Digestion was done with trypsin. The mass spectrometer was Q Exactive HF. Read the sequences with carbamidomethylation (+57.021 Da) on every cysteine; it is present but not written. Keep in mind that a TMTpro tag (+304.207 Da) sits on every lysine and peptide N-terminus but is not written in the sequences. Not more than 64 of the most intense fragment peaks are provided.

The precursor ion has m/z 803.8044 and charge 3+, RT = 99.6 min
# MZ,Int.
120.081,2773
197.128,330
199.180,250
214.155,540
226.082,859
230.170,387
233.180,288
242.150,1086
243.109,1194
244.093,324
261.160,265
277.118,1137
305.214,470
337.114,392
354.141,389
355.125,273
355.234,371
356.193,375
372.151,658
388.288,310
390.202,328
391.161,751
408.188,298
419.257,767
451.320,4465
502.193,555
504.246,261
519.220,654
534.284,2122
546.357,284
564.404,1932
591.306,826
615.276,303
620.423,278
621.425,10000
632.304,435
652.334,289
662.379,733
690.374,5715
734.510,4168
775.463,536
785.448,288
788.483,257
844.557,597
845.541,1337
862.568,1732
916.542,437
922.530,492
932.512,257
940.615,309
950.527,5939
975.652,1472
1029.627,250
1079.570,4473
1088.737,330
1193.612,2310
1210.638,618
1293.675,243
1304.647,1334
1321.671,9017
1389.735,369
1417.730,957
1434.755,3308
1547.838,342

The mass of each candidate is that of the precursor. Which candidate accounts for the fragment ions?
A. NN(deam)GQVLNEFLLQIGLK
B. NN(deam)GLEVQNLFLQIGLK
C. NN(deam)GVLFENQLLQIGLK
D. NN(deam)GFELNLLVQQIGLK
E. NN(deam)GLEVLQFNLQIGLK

NN(deam)GVLFENQLLQIGLK (C). Counting the matched b and y ions gives 13 for A, 12 for B, 17 for C, 9 for D and 12 for E.

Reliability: 98%
Explained peaks:
mz,ion
621.425,y3
1321.671,b9
950.527,b6
690.374,b4
1079.570,b7
451.320,y1
734.510,y4
1434.755,b10
120.081,imm F
1193.612,b8
534.284,b2
564.404,y2
862.568,y5
975.652,y6
845.541,y5-NH3
1304.647,b9-NH3
243.109,int. NQ
277.118,int. FE
242.150,int. QL
1417.730,b10-NH3
226.082,int. EN-H2O
591.306,b3
419.257,b1
391.161,int. FEN
662.379,a4
372.151,int. ENQ
519.220,int. FENQ
214.155,int. QL-CO
922.530,a6
305.214,tag ion
354.141,int. ENQ-H2O
356.193,int. NQL
355.234,int. QLL
1547.838,b11
1088.737,y7
390.202,int. LFE
244.093,int. EN
785.448,b5-H2O
261.160,int. LF
504.246,int. LFEN
932.512,b6-H2O
1293.675,a9